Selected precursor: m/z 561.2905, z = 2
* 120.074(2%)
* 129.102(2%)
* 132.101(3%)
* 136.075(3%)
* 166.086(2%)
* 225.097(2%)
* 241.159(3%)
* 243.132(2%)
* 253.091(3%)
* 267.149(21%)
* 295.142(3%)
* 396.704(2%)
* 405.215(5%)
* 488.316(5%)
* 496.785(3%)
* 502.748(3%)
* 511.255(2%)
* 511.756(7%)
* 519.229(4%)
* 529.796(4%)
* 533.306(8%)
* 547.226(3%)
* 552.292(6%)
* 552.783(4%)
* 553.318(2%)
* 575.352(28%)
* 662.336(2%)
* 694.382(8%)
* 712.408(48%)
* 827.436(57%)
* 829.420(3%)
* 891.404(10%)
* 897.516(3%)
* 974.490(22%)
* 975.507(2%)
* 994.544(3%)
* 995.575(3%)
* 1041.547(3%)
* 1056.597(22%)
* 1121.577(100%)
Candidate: FFDHSTRIV
Match confidence: very high
Other contenders: none close
Modifications: none; Chemical formula: C52H76N14O14; Cleavages seen: 7 of 8; From protein: Cytoplasmic dynein 1 intermediate chain 2 (DYNC1I2, Q13409); Residues: 225-233; Taxon: Homo sapiens; Observed mass: 1120.566 Da; Residues the ladder does not order: T6-R7
Peak assignments: 225.097: int HS, 253.091: int DH, 267.149: a2, 295.142: b2, 405.215: y7-H2O++, 488.316: y4, 502.748: b8++, 519.229: a4, 547.226: b4, 575.352: y5, 712.408: y6, 827.436: y7, 891.404: b7, 974.490: y8

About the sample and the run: The sample originates from Homo sapiens. Recorded for this sample: strain: C1R.B*07:02; material: B-lymphoblastoid cells; genotype: transfected with HLA-B*07:02; treatment: uninfected; extract: HLA class I peptides immunopurified with W6/32 antibody; fraction: pool 7. Digestion: none; peptides measured without protease treatment. Analysis was carried out on Q Exactive.